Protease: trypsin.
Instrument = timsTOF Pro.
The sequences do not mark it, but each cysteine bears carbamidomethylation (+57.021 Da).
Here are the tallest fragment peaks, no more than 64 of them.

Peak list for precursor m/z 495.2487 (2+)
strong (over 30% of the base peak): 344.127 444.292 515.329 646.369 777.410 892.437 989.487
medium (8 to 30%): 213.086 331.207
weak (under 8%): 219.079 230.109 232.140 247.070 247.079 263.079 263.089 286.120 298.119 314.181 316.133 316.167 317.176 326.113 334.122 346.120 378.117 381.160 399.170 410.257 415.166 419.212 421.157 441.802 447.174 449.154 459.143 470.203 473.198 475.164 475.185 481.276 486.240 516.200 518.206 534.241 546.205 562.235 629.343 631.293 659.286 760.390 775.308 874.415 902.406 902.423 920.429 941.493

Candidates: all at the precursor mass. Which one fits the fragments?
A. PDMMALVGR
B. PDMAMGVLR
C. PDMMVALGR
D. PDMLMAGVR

Result: A, PDMMALVGR. Matched b and y ions by option: 12 for A, 8 for B, 8 for C and 7 for D.

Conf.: 99%
Fragment matches:
mz,ion
232.14,y2
331.21,y3
444.29,y4
515.33,y5
646.37,y6
777.41,y7
892.44,y8
213.09,b2
344.13,b3
475.16,b4
546.21,b5
659.29,b6
314.18,y3-NH3
629.34,y6-NH3
326.11,b3-H2O
316.13,a3
447.17,a4
518.21,a5
631.29,a6
486.24,precursor-H2O++
989.49,precursor
263.09,internal MM
316.17,internal MAL
334.12,internal MMA
378.12,internal DMM
449.15,internal DMMA